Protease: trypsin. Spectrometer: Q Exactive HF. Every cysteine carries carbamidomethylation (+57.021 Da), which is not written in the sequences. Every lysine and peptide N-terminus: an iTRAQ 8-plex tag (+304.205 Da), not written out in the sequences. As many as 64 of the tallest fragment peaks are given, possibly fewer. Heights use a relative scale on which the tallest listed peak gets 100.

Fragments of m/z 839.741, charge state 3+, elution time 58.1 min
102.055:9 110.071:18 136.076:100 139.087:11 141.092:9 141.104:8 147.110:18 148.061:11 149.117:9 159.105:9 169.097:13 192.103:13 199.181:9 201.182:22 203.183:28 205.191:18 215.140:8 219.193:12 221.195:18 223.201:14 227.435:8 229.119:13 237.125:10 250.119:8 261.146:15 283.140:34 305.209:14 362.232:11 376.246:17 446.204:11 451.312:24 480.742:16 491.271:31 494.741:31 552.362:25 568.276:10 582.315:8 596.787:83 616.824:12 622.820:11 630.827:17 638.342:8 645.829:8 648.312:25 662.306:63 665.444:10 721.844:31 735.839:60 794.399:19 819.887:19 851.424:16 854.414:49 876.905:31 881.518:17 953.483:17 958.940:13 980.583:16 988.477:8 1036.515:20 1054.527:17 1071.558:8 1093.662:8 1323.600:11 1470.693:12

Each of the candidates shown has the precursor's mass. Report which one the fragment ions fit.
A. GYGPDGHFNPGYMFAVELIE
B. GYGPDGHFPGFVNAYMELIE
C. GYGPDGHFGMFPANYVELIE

C (GYGPDGHFGMFPANYVELIE). b and y ions matched in the spectrum: 9 for A, 9 for B and 16 for C.

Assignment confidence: 99%
Annotated peaks:
102.055: immonium E
110.071: immonium H
136.076: immonium Y
148.061: y1
169.097: internal PA
229.119: internal VE
261.146: y2
283.140: internal PAN
362.232: b1
446.204: internal PANY
494.741: b7(2+)
568.276: b8(2+)
582.315: b3
596.787: b9(2+)
662.306: b10(2+)
735.839: b11(2+)
794.399: b5
819.887: b13(2+)
851.424: b6
876.905: b14(2+)
988.477: b7
1323.600: b10
1470.693: b11